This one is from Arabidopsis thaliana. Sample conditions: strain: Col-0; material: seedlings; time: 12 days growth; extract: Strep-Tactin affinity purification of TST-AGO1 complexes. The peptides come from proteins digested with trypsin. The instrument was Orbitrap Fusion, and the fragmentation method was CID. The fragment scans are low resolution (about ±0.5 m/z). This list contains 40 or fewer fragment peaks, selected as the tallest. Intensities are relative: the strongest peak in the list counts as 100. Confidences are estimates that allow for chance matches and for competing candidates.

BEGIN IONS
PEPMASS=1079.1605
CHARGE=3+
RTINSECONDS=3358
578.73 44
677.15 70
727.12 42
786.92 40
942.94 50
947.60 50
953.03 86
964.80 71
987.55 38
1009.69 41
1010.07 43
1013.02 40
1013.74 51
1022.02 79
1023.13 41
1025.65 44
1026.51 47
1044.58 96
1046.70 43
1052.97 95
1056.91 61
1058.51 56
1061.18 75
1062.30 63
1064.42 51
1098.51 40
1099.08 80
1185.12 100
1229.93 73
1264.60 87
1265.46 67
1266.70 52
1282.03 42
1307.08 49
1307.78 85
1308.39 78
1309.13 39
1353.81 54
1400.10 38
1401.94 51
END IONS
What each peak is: 1098.51 [y18^2], 1307.08 [y23^2], 1400.10 [y25^2 +SV]
Ranking:
* ASDYSVSSAGDPFRSDIQSPNFQQEAEFR - tentative
Measured neutral mass: 3234.460 Da